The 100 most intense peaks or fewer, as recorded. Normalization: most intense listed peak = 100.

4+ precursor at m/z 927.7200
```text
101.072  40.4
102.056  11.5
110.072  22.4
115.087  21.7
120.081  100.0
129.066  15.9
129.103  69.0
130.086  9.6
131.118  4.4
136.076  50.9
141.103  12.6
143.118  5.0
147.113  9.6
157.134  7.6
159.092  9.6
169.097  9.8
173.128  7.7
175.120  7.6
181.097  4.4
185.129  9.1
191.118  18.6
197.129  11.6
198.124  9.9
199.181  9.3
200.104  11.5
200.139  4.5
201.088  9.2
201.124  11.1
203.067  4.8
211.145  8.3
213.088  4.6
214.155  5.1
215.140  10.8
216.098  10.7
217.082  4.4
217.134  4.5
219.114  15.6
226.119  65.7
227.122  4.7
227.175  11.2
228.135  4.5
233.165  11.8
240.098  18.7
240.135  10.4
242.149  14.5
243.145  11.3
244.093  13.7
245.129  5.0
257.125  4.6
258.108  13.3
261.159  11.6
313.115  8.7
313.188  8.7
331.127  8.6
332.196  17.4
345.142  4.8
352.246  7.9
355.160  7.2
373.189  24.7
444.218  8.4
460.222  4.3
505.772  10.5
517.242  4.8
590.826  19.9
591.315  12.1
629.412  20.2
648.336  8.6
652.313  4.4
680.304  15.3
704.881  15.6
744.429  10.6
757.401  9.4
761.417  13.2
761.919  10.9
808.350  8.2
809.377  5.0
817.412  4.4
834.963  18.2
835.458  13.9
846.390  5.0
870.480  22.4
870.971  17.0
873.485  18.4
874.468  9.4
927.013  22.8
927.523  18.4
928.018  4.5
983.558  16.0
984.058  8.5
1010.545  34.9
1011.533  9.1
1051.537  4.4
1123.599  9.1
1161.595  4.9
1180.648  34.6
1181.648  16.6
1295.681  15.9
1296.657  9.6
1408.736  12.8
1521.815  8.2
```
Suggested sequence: FAPQFSGYQQQDSQELLAFLLDGLHEDLNRVK picked at isotope +1, probability 90%
Monoisotopic mass: 3705.8427 Da
Matched intensity: 73%
Backbone bonds with an ion: 14 of 31
Taxon: Homo sapiens
Measured neutral mass: 3706.851 Da (M+1 peak)
Residues whose order the peaks leave open: F1-A2, P3-Q4, F5-E15, G23-L24, L28-V31
Peak labels: 147.113 -> y1, 629.412 -> y5, 744.429 -> y6, 873.485 -> y7, 1010.545 -> y8, 505.772 -> y8++, 1180.648 -> y10, 590.826 -> y10++, 1295.681 -> y11, 648.336 -> y11++, 1408.736 -> y12, 704.881 -> y12++, 1521.815 -> y13, 761.417 -> y13++, 834.963 -> y14++, 870.480 -> y15++, 983.558 -> y17++, 219.114 -> b2, 444.218 -> b4, 129.103 -> y1-H2O, 130.086 -> y1-NH3, 191.118 -> a2, 141.103 -> internal-AP-CO, 157.134 -> internal-LA-CO, 169.097 -> internal-AP, 185.129 -> internal-LA, 198.124 -> internal-PQ-CO, 199.181 -> internal-LL-CO, 200.139 -> internal-LN-CO, 203.067 -> internal-DS, 216.098 -> internal-SQ, 226.119 -> internal-PQ, 227.175 -> internal-LL, 228.135 -> internal-LN, 233.165 -> internal-FL-CO, 240.098 -> internal-QE-H2O, 244.093 -> internal-QD, 257.125 -> internal-QQ, 258.108 -> internal-QE, 261.159 -> internal-FL, 313.115 -> internal-QDS-H2O, 331.127 -> internal-QDS, 332.196 -> internal-LAF, 345.142 -> internal-SQE, 373.189 -> internal-PQF, 460.222 -> internal-PQFS, 517.242 -> internal-PQFSG, 680.304 -> internal-PQFSGY, 101.072 -> immonium Q, 102.056 -> immonium E, 110.072 -> immonium H, 120.081 -> immonium F, 136.076 -> immonium Y, 227.122 -> internal-PQ M+1, 761.919 -> y13++ M+1, 835.458 -> y14++ M+1, 984.058 -> y17++ M+1, 1181.648 -> y10 M+1

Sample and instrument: This sample is of Homo sapiens origin. Protein digestion was performed with trypsin. The technique used to fragment the peptides was HCD.